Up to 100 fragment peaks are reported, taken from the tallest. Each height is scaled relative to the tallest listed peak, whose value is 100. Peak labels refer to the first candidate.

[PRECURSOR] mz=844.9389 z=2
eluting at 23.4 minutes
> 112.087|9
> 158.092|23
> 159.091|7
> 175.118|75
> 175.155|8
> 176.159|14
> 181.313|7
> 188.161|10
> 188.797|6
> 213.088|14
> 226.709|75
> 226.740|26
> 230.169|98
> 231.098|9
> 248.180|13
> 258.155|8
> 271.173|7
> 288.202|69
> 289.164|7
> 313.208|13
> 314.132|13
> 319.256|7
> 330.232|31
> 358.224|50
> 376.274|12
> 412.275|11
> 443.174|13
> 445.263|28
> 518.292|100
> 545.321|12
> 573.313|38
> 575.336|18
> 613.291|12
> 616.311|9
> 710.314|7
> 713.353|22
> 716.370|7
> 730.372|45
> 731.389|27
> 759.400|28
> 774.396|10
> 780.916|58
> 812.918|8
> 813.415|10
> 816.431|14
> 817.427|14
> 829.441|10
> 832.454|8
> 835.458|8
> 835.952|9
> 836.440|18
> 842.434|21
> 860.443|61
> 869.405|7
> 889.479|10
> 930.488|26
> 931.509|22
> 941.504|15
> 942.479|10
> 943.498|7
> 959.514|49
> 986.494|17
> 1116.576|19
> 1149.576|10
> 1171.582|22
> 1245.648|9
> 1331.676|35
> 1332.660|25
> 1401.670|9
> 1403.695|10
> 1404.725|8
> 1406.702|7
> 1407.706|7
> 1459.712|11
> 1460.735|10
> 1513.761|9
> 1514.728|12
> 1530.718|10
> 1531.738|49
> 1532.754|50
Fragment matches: 175.118 y1, 288.202 y2, 518.292 y4, 730.372 y6, 829.441 y7, 930.488 y8, 1116.576 y9, 1331.676 y11, 358.224 b1, 445.263 b2, 573.313 b3, 759.400 b4, 860.443 b5, 959.514 b6, 1171.582 b8, 1401.670 b10, 158.092 y1-NH3, 271.173 y2-NH3, 713.353 y6-NH3, 842.434 b5-H2O, 941.504 b6-H2O, 942.479 b6-NH3, 330.232 a1, 545.321 a3, 832.454 a5, 931.509 a6, 835.952 p-H2O++, 836.440 p-NH3++, 213.088 internal PD, 231.098 internal TE, 314.132 internal PDT, 443.174 internal PDTE, 112.087 imm(R-NH3), 159.091 imm(W), 230.169 whole tag, 943.498 b6-NH3 isotope, 1332.660 y11 isotope
Suggested sequence: (+229.16)-QSQWTVPDTELR 0.99
Theoretical neutral mass: 1687.8732 Da; Precursor error: -5.9 ppm; Share of listed intensity explained: 62%; Backbone bonds with an ion: 9 of 11; Residues the ladder does not order: P7-D8, T9-E10

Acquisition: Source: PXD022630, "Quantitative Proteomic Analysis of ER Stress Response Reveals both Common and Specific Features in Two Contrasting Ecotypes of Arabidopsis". The sample material stems from Arabidopsis thaliana. The study compares the proteome response to endoplasmic reticulum stress, induced by tunicamycin, in seedlings of two Arabidopsis ecotypes (Col and Ler) differing in stress sensitivity, with a bzip28 bzip60 double mutant in the Col background as a further control. Untreated and treated seedlings were analysed in three biological replicates using TMT isobaric labelling, so each run holds a mix of conditions. The sample: material: whole seedlings. Enzyme: trypsin. Spectra were acquired by HCD fragmentation; the instrument was Q Exactive.